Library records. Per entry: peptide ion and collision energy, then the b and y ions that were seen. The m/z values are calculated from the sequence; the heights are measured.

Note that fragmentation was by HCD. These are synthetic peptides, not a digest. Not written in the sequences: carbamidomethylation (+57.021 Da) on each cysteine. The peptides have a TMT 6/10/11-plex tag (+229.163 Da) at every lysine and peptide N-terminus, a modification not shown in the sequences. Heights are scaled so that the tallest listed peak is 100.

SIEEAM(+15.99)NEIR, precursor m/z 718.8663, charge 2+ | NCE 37
175.119 67 [y1]
288.203 100 [y2]
317.202 42 [b1]
417.246 5 [y3]
430.286 23 [b2]
531.289 8 [y4]
559.329 45 [b3]
688.371 62 [b4]
749.361 3 [y6]
759.409 59 [b5]
878.404 3 [y7]
906.444 7 [b6]
1007.446 2 [y8]
1020.487 3 [b7]
1120.530 2 [y9]
1149.530 5 [b8]

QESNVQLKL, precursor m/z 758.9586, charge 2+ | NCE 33
358.229 38 [b1]
487.271 37 [b2]
489.360 37 [y2]
574.303 12 [b3]
602.444 23 [y3]
688.346 24 [b4]
693.411 100 [b8²⁺]
730.502 30 [y4]
787.415 27 [b5]
829.571 13 [y5]
915.473 25 [b6]
943.614 8 [y6]
1028.557 19 [b7]
1030.646 19 [y7]
1159.688 19 [y8]

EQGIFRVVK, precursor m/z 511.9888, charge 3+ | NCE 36
238.176 3 [y2²⁺]
359.213 31 [b1]
365.760 7 [y4²⁺]
376.276 93 [y1]
439.295 9 [y5²⁺]
475.344 100 [y2]
480.777 60 [b6²⁺]
487.271 16 [b2]
495.837 3 [y6²⁺]
524.347 17 [y7²⁺]
530.311 13 [b7²⁺]
544.293 78 [b3]
574.413 89 [y3]
579.845 21 [b8²⁺]
588.377 64 [y8²⁺]
657.377 100 [b4]
804.445 22 [b5]
877.582 2 [y5]
960.546 1 [b6]
1047.688 3 [y7]
1158.683 3 [b8]

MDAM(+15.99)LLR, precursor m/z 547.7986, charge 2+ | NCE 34
175.119 100 [y1]
288.203 7 [y2]
361.211 14 [b1]
401.287 6 [y3]
476.238 80 [b2]
547.275 28 [b3]
619.360 20 [y5]
694.310 28 [b4]
807.394 25 [b5]
920.478 9 [b6]

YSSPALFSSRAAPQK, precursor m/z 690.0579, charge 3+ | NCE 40
301.197 15 [y3²⁺]
376.276 74 [y1]
393.234 39 [b1]
480.266 31 [b2]
493.801 3 [y7²⁺]
504.334 18 [y2]
537.317 4 [y8²⁺]
567.298 47 [b3]
601.387 100 [y3]
610.851 6 [y9²⁺]
663.356 12 [b10²⁺]
667.393 7 [y10²⁺]
672.424 29 [y4]
698.875 4 [b11²⁺]
702.912 3 [y11²⁺]
734.393 12 [b12²⁺]
735.387 72 [b5]
743.461 24 [y5]
751.438 31 [y12²⁺]
794.954 14 [y13²⁺]
838.470 28 [y14²⁺]
846.949 8 [b14²⁺]
848.472 56 [b6]
986.594 3 [y7]
995.540 17 [b7]
1073.626 7 [y8]
1082.572 7 [b8]
1169.604 3 [b9]
1220.695 18 [y9]
1333.779 5 [y10]
1404.816 4 [y11]
1501.869 10 [y12]

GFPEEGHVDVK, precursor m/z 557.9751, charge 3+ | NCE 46
287.192 30 [b1]
376.276 39 [y1]
413.753 1 [y5²⁺]
434.260 100 [b2]
475.344 50 [y2]
492.243 3 [b7²⁺]
531.313 5 [b3]
590.371 43 [y3]
599.291 2 [b9²⁺]
660.355 43 [b4]
689.440 20 [y4]
789.398 36 [b5]
826.498 1 [y5]
846.419 43 [b6]

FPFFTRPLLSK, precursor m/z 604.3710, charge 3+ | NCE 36
376.276 7 [y1]
377.239 46 [b1]
393.768 5 [y5²⁺]
463.308 25 [y2]
471.819 2 [y6²⁺]
474.291 2 [b2]
513.292 27 [b6²⁺]
522.342 3 [y7²⁺]
576.392 20 [y3]
595.877 4 [y8²⁺]
618.361 1 [b8²⁺]
621.360 18 [b3]
669.411 5 [y9²⁺]
674.903 2 [b9²⁺]
689.476 6 [y4]
717.937 100 [y10²⁺]
768.428 13 [b4]
786.529 52 [y5]
869.476 6 [b5]
1025.577 1 [b6]
1190.746 1 [y8]
1434.867 1 [y10]

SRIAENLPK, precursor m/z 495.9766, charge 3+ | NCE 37
237.168 16 [y2²⁺]
293.710 1 [y3²⁺]
317.202 8 [b1]
329.216 2 [b4²⁺]
376.276 26 [y1]
393.737 14 [b5²⁺]
450.759 31 [b6²⁺]
473.328 100 [y2]
507.301 10 [b7²⁺]
555.827 2 [b8²⁺]
586.413 5 [y3]
700.456 3 [y4]
786.467 2 [b5]
829.498 1 [y5]
900.510 8 [b6]
1013.594 3 [b7]